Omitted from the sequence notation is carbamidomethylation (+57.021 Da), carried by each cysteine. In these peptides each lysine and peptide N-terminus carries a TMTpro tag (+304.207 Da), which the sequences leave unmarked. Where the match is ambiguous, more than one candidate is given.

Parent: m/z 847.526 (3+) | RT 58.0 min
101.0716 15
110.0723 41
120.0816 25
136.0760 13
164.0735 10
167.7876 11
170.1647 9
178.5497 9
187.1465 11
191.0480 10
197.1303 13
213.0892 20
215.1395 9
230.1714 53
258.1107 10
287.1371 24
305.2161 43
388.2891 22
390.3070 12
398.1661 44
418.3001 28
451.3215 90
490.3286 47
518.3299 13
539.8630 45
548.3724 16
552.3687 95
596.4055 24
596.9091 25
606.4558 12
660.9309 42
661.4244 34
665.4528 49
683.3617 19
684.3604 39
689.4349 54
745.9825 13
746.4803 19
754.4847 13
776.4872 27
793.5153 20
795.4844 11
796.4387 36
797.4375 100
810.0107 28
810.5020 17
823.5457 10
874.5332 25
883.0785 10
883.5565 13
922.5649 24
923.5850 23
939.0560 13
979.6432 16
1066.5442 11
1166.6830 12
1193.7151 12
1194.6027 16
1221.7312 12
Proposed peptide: LKEVLEGLQEQLTK
Assignment confidence: 99%
Modified residues: only the fixed ones
Molecular formula: C96[13C]21H201N21[15N]6O33
Theoretical neutral mass: 2539.5407 Da
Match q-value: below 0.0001
Protein match: MKIAA4127 protein (Bltp3a, Q570Z6)
Position in protein: 914-927
Order taken from the database: K2-E3
Identified fragments: 101.0716: Imm-Q; 187.1465: internal LT-CO; 197.1303: internal LT-H2O; 215.1395: internal LT; 258.1107: internal QE; 305.2161: tag ion; 390.3070: a1; 418.3001: b1; 451.3215: y1; 490.3286: b3²⁺; 539.8630: b4²⁺; 552.3687: y2; 596.4055: b5²⁺; 596.9091: b5²⁺ M+1; 660.9309: b6²⁺; 661.4244: internal KEV; 665.4528: y3; 689.4349: b7²⁺; 745.9825: b8²⁺; 746.4803: b8²⁺ M+1; 776.4872: y4-NH3; 793.5153: y4; 810.0107: b9²⁺; 874.5332: b10²⁺; 922.5649: y5; 979.6432: b3

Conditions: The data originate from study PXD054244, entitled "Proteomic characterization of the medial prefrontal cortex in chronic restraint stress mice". The sample derives from Mus musculus. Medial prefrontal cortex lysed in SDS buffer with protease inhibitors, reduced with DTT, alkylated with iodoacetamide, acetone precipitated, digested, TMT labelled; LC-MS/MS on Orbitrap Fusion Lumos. Conditions of this sample: material: medial prefrontal cortex. Cleavage enzyme: trypsin. Data were collected on Orbitrap Fusion Lumos.